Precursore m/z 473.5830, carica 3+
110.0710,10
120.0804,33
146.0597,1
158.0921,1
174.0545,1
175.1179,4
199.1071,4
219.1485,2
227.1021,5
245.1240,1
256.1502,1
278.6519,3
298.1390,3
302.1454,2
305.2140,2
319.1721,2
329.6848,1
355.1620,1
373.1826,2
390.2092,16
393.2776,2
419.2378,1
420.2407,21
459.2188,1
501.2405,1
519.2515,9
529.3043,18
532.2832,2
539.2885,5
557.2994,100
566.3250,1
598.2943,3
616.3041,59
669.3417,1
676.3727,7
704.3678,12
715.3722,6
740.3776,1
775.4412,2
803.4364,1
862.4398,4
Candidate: [TMTpro]-N[Deamidated]HFVPEAGSR (confidence 99%)
PTMs: a TMTpro tag on the N-terminus and deamidation on N1; Formula: C56[13C]7H96N16[15N]2O19; Bond coverage: 8 of 9; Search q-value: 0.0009; Protein: Collagen alpha-3(VI) chain (Col6a3, E9PWQ3); Location: 1726-1735; Stretches of unproven order: G8-S9
Identified fragments: immonium H (110.07), immonium F (120.08), y_1-NH3 (158.09), y_1 (175.12), int. PE-CO (199.11), int. PE (227.10), y_2-NH3 (245.12), int. PEA (298.14), y_3-NH3 (302.15), cleaved tag (305.21), y_3 (319.17), int. PEAG (355.16), y_4-NH3 (373.18), y_4 (390.21), b_1 (420.24), y_5-H2O (501.24), y_5 (519.25), a_2 (529.30), b_2-H2O (539.29), b_2 (557.30), y_6-H2O (598.29), y_6 (616.30), a_3 (676.37), b_3 (704.37), y_7 (715.37), a_4 (775.44), b_4 (803.44), y_8 (862.44)

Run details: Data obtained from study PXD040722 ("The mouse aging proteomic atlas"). Sample source (organism): Mus musculus. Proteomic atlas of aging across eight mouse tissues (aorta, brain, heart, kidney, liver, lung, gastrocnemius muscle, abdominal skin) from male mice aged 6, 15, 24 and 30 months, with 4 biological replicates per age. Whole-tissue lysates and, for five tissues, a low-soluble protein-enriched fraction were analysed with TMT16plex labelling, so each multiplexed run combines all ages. Experimental condition: strain: C57BL/6J; genotype: wild type; mixed in run: ages 6, 15, 24 and 30 months. For digestion, trypsin was used. Mass spectrometer: Orbitrap Fusion Lumos.